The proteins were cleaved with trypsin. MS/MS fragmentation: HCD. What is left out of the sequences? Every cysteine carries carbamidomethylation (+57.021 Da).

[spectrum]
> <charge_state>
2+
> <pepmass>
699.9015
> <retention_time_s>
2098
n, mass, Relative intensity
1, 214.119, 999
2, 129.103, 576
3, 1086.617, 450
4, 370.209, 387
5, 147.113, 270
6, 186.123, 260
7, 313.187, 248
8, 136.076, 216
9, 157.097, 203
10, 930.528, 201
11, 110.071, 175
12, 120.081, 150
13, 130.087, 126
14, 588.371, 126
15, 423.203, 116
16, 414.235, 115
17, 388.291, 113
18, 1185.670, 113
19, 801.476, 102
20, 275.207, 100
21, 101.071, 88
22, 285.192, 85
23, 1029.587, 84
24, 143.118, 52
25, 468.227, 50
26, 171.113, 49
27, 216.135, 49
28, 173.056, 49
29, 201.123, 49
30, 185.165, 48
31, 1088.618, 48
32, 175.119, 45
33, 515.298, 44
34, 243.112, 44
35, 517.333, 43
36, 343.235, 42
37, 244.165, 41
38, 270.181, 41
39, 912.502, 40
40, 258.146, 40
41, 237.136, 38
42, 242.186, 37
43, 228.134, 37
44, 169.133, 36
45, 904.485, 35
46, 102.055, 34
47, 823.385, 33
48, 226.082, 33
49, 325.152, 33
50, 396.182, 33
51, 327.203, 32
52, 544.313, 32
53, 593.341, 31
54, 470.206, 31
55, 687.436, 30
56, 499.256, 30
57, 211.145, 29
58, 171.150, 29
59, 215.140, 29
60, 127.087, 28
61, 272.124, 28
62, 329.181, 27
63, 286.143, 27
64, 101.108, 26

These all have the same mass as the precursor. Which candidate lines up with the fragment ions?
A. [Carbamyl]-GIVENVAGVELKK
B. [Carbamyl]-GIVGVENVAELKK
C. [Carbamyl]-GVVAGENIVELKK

B, namely [Carbamyl]-GIVGVENVAELKK.

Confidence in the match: near certain, 99%
Marked peaks: 147.113 is y1, 275.207 is y2, 388.291 is y3, 517.333 is y4, 588.371 is y5, 687.436 is y6, 801.476 is y7, 930.528 is y8, 1029.587 is y9, 515.298 is y9++, 1086.617 is y10, 1185.670 is y11, 593.341 is y11++, 214.119 is b2, 313.187 is b3, 370.209 is b4, 129.103 is y1-H2O, 130.087 is y1-NH3, 912.502 is y8-H2O, 186.123 is a2, 285.192 is a3, 143.118 is internal-VA-CO, 157.097 is internal-VG, 171.113 is internal-VA, 242.186 is internal-LK, 270.181 is internal-IVG, 101.108 is imm(K), 102.055 is imm(E)